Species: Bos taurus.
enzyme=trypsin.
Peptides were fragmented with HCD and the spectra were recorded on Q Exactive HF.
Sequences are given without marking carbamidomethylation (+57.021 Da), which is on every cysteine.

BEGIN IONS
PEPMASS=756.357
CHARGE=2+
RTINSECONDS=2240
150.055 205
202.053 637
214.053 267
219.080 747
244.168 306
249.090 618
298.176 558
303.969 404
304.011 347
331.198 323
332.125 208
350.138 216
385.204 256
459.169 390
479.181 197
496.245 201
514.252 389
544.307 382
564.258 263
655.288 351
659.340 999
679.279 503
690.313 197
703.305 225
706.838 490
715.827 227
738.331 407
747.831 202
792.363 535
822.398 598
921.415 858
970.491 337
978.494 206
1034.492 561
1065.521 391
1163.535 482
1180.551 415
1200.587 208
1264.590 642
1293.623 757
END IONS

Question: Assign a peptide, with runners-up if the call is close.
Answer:
- AM(ox)LDSGVYPSGSPSK, probability 99%

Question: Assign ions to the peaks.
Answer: 219.080 -> b2, 331.198 -> y3, 659.340 -> y7, 690.313 -> b7, 822.398 -> y8, 978.494 -> y10, 1065.521 -> y11, 1163.535 -> y12-NH3, 1180.551 -> y12, 1293.623 -> y13
Probably mixed in: TM(ox)TELEIDM(ox)NQR, charge 2, m/z 756.84; its peaks: 249.090 -> b2, 350.138 -> b3, 479.181 -> b4, 564.258 -> y4, 679.279 -> y5, 792.363 -> y6, 921.415 -> y7, 1034.492 -> y8, 1264.590 -> y10